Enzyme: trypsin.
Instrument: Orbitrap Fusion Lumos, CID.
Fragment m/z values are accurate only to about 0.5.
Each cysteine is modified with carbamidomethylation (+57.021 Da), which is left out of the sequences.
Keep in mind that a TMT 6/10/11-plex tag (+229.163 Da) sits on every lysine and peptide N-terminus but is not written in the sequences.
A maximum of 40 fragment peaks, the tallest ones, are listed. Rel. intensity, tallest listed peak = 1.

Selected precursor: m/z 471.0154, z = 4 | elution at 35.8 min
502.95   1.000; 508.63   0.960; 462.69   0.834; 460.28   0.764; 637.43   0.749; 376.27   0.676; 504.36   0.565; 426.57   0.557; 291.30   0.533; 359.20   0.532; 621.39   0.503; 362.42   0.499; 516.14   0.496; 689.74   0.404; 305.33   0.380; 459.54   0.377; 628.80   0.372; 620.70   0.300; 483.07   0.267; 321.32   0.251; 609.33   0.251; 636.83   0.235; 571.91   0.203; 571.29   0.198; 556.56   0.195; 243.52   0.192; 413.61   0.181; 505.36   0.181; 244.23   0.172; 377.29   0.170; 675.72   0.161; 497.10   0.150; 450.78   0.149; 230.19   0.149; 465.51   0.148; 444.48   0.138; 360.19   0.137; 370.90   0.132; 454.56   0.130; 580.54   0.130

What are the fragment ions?
376.27  y1
504.36  y2
321.32  y3^2+
459.54  y5^2+
516.14  y6^2+
636.83  y8^2+
508.63  y10^3+
359.20  b1
609.33  b3
305.33  b3^2+
362.42  b4^2+
426.57  b5^2+
483.07  b6^2+
556.56  b7^2+
620.70  b8^2+
689.74  b9^2+
360.19  b1 13C
377.29  y1 13C
505.36  y2 13C

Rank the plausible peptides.
ELHNQLFEHQK (near certain)

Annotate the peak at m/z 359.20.
Ion b1 is the peak at m/z 359.20: the first residue (E), charge 1+.

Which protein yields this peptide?
DNA excision repair protein ERCC-6-like (ERCC6L, Q2NKX8), residues 91 to 101.